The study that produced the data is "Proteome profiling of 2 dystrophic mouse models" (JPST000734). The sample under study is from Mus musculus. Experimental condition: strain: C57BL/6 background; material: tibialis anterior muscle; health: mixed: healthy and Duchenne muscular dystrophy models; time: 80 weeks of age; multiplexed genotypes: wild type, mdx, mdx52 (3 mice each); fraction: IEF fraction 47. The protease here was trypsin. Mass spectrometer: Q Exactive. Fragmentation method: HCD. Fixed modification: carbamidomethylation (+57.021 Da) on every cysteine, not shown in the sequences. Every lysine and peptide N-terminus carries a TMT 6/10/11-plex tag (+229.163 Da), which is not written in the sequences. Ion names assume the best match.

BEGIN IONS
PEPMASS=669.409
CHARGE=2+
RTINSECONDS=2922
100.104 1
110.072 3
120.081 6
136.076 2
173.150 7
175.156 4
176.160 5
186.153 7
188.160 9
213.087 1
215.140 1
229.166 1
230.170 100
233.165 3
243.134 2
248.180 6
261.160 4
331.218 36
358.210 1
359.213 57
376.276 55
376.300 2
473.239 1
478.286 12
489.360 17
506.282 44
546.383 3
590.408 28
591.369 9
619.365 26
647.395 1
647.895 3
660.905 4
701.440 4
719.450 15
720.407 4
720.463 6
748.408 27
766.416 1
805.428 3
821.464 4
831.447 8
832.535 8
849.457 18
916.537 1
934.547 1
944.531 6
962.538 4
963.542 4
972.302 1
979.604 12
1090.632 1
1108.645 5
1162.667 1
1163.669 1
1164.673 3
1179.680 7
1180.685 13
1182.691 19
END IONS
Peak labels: no assignments
Candidates, best first: none found
Observed mass: 1336.803 Da